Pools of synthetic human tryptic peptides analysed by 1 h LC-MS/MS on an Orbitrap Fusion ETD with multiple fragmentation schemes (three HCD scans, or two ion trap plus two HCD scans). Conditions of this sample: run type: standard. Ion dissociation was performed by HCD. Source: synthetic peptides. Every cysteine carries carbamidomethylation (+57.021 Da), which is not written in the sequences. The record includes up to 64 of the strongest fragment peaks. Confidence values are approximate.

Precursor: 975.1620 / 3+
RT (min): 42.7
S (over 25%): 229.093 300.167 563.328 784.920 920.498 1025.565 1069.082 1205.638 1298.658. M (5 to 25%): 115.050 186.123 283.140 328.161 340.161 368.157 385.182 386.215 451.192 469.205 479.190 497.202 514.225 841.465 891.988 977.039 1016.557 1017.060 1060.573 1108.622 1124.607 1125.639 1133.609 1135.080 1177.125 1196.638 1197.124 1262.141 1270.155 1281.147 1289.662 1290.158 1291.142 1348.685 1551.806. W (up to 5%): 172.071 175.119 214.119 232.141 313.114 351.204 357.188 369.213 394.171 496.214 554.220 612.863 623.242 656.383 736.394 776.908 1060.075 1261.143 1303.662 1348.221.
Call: GGNVGEGSESPLGTLPCSVPASQQLLRGR
Match probability: 99%
Also possible: none found
Modified residues: only the fixed ones
Formula: C121H203N39O43S
Calculated mass: 2922.4618 Da
Error: +0.8 ppm
Explained intensity: 89%
Bond coverage: 20 of 28
Order taken from the database: P20-R27
Matched peaks:
m/z 175.119: y1
m/z 232.141: y2
m/z 1125.639: y10
m/z 563.328: y10^2+
m/z 612.863: y11^2+
m/z 656.383: y12^2+
m/z 736.394: y13^2+
m/z 784.920: y14^2+
m/z 841.465: y15^2+
m/z 891.988: y16^2+
m/z 920.498: y17^2+
m/z 977.039: y18^2+
m/z 1025.565: y19^2+
m/z 1069.082: y20^2+
m/z 1133.609: y21^2+
m/z 1177.125: y22^2+
m/z 1205.638: y23^2+
m/z 1270.155: y24^2+
m/z 1298.658: y25^2+
m/z 115.050: b2
m/z 229.093: b3
m/z 328.161: b4
m/z 385.182: b5
m/z 514.225: b6
m/z 1108.622: y10-17
m/z 1551.806: y14-17
m/z 1016.557: y19-18^2+
m/z 1017.060: y19-17^2+
m/z 1060.075: y20-18^2+
m/z 1060.573: y20-17^2+
m/z 1124.607: y21-18^2+
m/z 1196.638: y23-18^2+
m/z 1197.124: y23-17^2+
m/z 1261.143: y24-18^2+
m/z 1289.662: y25-18^2+
m/z 1290.158: y25-17^2+
m/z 368.157: b5-17
m/z 496.214: b6-18
m/z 497.202: b6-17
m/z 554.220: b7-17
m/z 300.167: a4
m/z 357.188: a5
m/z 172.071: GN internal
m/z 186.123: NV-28 internal
m/z 214.119: NV internal
m/z 369.213: PLGT internal